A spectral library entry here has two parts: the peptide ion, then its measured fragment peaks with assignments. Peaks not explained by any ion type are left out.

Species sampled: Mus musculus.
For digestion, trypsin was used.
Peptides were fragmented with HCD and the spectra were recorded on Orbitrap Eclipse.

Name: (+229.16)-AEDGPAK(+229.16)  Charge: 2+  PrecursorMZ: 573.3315
230.170 100 <whole tag> | 273.212 18 <a1> | 301.207 16 <b1> | 376.276 25 <y1> | 402.255 8 <a2> | 430.250 13 <b2>
447.313 5 <y2> | 544.366 11 <y3> | 545.277 51 <b3> | 601.387 49 <y4> | 602.298 12 <b4> | 699.350 3 <b5>
716.414 7 <y5> | 742.393 6 <a6> | 770.388 5 <b6> | 845.456 5 <y6>
Assignment confidence: 99%

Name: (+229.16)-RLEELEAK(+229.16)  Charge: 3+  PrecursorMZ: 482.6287
230.170 100 <whole tag> | 314.703 15 <b3++> | 376.276 52 <y1> | 379.224 23 <b4++> | 447.313 42 <y2> | 500.288 13 <b6++>
576.356 25 <y3> | 611.372 29 <b3-NH3> | 740.414 29 <b4-NH3> | 757.441 14 <b4> | 999.568 11 <b6>
Assignment confidence: 99%

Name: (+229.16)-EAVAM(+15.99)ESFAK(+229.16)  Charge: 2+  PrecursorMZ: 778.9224
120.081 4 <imm F> | 230.170 100 <whole tag> | 331.218 35 <a1> | 359.213 64 <b1> | 376.276 29 <y1> | 402.255 23 <a2>
430.250 72 <b2> | 447.313 19 <y2> | 501.323 36 <a3> | 529.318 46 <b3> | 572.360 4 <a4> | 594.381 14 <y3>
600.355 33 <b4> | 681.413 16 <y4> | 683.392 12 <b5-CH4SO> | 746.924 11 <parent-CH4SO++> | 792.445 3 <y5-H2O> | 810.455 7 <y5>
812.434 11 <b6-CH4SO> | 893.492 9 <y6-CH4SO> | 899.466 8 <b7-CH4SO> | 964.529 11 <y7-CH4SO> | 1134.633 4 <y9-CH4SO>
Assignment confidence: 99%

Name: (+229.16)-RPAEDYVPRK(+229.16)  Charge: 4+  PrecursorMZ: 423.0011
136.076 29 <imm Y> | 230.170 63 <whole tag> | 254.161 5 <PR internal> | 306.705 5 <y3-NH3++> | 315.218 7 <y3++> | 342.205 8 <b4++>
376.275 24 <y1> | 399.719 100 <b5++> | 413.166 6 <PAED internal> | 446.284 16 <y5++> | 481.250 11 <b6++> | 503.797 6 <y6++>
515.350 6 <y2-NH3> | 537.334 14 <b3-NH3> | 612.402 23 <y3-NH3> | 652.363 5 <y9++> | 781.403 7 <b5-NH3> | 798.429 12 <b5>
961.492 5 <b6>
Assignment confidence: 99%

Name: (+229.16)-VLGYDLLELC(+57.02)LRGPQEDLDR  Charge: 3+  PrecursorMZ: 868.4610
136.076 15 <imm Y> | 158.092 9 <y1-NH3> | 175.119 86 <y1> | 230.170 100 <whole tag> | 243.134 7 <LE internal> | 273.119 9 <y2-NH3>
301.243 42 <a1> | 329.238 48 <b1> | 336.119 10 <GYD internal> | 403.230 52 <y3> | 442.322 20 <b2> | 449.203 11 <LGYD internal>
499.344 16 <b3> | 518.256 9 <y4> | 662.407 9 <b4> | 736.369 11 <y12++> | 777.433 69 <b5> | 872.408 9 <y7>
890.516 30 <b6> | 913.972 13 <y15++> | 914.475 21 <y15++ iso1> | 929.430 26 <y8> | 1003.599 11 <b7> | 1132.642 15 <b8>
Assignment confidence: 99%